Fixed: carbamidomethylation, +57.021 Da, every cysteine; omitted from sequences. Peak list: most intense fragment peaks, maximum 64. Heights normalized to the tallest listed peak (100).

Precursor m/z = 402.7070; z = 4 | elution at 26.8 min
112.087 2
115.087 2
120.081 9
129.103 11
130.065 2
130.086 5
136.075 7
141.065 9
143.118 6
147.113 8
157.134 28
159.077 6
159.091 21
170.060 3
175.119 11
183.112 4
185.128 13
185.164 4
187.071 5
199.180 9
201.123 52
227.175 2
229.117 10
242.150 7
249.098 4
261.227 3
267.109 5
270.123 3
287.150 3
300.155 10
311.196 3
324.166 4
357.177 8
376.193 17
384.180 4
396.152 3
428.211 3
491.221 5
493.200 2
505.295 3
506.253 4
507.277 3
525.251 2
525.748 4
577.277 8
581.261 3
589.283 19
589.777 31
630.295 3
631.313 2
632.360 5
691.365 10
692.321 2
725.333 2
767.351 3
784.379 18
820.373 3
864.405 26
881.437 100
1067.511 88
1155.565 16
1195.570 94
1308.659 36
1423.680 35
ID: LADIQWPHRDNSR (high)
Elemental formula: C69H106N24O21
Precursor mass error: +1.5 ppm
Share of listed intensity explained: 79%
Bond coverage: 10 of 12
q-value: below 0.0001
From protein: Uncharacterized protein (SMACR_08935, A0A8S8ZPW9)
Species: Sordaria macrospora
Measured neutral mass: 1606.799 Da
Fragment matches: imm. R-NH3 at 112.087 | a2 at 157.134 | internal AD-CO at 159.077 | imm. W at 159.091 | y1 at 175.119 | b2 at 185.128 | internal AD at 187.071 | internal DI-CO at 201.123 | internal DI at 229.117 | internal IQ at 242.150 | b3 at 300.155 | y5²⁺ at 324.166 | internal DIQ at 357.177 | y3 at 376.193 | y6-NH3²⁺ at 384.180 | internal ADIQ at 428.211 | y4 at 491.221 | y8-H2O²⁺ at 525.251 | y8-NH3²⁺ at 525.748 | y9-H2O²⁺ at 589.283 | y9-NH3²⁺ at 589.777 | y5-NH3 at 630.295 | y6-NH3 at 767.351 | y6 at 784.379 | y7-NH3 at 864.405 | y7 at 881.437 | y8 at 1067.511 | y9 at 1195.570 | y10 at 1308.659 | y11 at 1423.680

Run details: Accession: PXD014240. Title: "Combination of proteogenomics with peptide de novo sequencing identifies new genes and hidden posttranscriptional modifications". The biological source of the sample is Sordaria macrospora. Recorded for this sample: strain: R19027 (wild type); genotype: wild type; genome: PRJNA391581; material: mycelium; time: 7 days; medium: BMM liquid medium; method: trypsin digestion, pH 8. Protein digestion was performed with trypsin.